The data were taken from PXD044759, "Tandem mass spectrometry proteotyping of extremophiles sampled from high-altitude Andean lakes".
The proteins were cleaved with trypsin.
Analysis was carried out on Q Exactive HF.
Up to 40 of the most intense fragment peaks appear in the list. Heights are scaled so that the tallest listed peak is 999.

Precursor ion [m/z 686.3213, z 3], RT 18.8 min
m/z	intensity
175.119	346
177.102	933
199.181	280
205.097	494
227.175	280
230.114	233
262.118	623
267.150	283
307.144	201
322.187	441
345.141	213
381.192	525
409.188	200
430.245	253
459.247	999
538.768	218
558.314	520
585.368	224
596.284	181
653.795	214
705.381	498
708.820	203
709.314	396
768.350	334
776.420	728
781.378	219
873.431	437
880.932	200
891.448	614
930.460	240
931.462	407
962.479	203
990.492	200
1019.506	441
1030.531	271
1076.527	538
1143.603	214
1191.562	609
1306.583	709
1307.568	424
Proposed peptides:
1. GFGFITQDN[+0.9840]GGADAFVHFR [0.99]
Precursor mass error: -0.9 ppm
Explained intensity: 76%
Neutral mass: 2055.942 Da
Assignments:
175.119	346	y1
177.102	933	a2
199.181	280	?
205.097	494	b2
227.175	280	?
230.114	233	int. TQ
262.118	623	b3
267.150	283	?
307.144	201	?
322.187	441	y2
345.141	213	int. TQD
381.192	525	a4
409.188	200	b4
430.245	253	?
459.247	999	y3
538.768	218	y10(2+)
558.314	520	y4
585.368	224	?
596.284	181	y11(2+)
653.795	214	y12(2+)
705.381	498	y5
708.820	203	y13-H2O(2+)
709.314	396	y13-NH3(2+)
768.350	334	y14(2+)
776.420	728	y6
781.378	219	?
873.431	437	y7-H2O
880.932	200	?
891.448	614	y7
930.460	240	?
931.462	407	?
962.479	203	y8
990.492	200	?
1019.506	441	y9
1030.531	271	?
1076.527	538	y10
1143.603	214	?
1191.562	609	y11
1306.583	709	y12
1307.568	424	?